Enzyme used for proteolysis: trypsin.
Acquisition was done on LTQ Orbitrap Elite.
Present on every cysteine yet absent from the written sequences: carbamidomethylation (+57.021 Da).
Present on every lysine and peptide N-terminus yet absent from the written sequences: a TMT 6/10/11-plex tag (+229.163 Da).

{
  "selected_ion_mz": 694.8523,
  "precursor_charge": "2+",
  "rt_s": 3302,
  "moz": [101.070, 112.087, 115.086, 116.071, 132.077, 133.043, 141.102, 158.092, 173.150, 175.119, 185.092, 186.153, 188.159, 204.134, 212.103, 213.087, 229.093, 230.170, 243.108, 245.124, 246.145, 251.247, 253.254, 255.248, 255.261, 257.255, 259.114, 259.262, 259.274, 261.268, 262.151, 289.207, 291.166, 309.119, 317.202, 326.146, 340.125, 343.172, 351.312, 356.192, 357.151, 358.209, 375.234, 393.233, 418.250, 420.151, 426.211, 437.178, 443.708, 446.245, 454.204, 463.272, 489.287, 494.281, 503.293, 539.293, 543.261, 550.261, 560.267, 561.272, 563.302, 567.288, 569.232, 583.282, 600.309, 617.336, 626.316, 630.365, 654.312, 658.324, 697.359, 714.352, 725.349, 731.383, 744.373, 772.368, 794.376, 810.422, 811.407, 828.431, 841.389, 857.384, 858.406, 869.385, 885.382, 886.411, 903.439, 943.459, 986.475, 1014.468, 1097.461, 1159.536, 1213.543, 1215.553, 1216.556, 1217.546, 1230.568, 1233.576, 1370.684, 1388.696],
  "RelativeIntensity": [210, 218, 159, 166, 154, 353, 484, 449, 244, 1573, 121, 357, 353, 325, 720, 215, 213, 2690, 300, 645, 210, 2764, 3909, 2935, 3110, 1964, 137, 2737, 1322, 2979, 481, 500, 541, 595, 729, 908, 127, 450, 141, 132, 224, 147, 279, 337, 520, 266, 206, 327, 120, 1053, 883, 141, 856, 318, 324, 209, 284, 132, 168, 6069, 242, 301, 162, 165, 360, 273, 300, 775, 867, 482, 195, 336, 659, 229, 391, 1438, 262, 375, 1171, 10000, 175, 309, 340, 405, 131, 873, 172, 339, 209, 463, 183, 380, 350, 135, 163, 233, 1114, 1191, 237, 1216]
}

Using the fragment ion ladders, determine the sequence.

The precursor ion (m/z 694.8523, charge 2+) has a neutral mass of 1387.690 Da.

y-ion ladder, read starting at the C-terminus, from H2O plus a proton (19.018):
y1 175.119: +156.101 = R
y2 262.151: +87.032 = S
y3 375.234: +113.083 = L/I
y4 503.293: +128.059 = Q
y5 617.336: +114.043 = N
y6 731.383: +114.047 = N
y7 828.431: +97.048 = P
y8 943.459: +115.028 = D
Interval from the last y ion to the full peptide (MH+): 445.24 = perhaps D + T, or E + S, after taking off the terminal +229.16 (order unknown)

b series | from N-terminus | start H+ (1.007):
b1 317.202: +316.195 = S with the terminal +229.16
b2 446.245: +129.043 = E
b3 561.272: +115.027 = D
b4 658.324: +97.052 = P
b5 772.368: +114.044 = N
b6 886.411: +114.043 = N
b7 1014.468: +128.057 = Q
(MH+ - H2O) less the final b ion: 356.22 = a stretch of undetermined residues

With a calculated mass of 1387.689 Da, SEDPNNQLSR is the matched peptide. The ladders do not distinguish L from I.

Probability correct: 99%
Assignments:
Imm-Q: 101.070
Imm-R-17: 112.087
y1-17: 158.092
y1: 175.119
whole tag: 230.170
y2-17: 245.124
y2: 262.151
a1: 289.207
b1: 317.202
int(PNN): 326.146
int(NQL): 356.192
int(NNQ): 357.151
y3-17: 358.209
y3: 375.234
a2: 418.250
b2: 446.245
int(PNNQ): 454.204
y4: 503.293
b3-18: 543.261
b3: 561.272
int(PNNQL): 567.288
y5-17: 600.309
y5: 617.336
b4: 658.324
y6-17: 714.352
y6: 731.383
a5: 744.373
b5: 772.368
y7-18: 810.422
y7-17: 811.407
y7: 828.431
b6-17: 869.385
b6: 886.411
y8: 943.459
a7: 986.475
b7: 1014.468
parent: 1388.696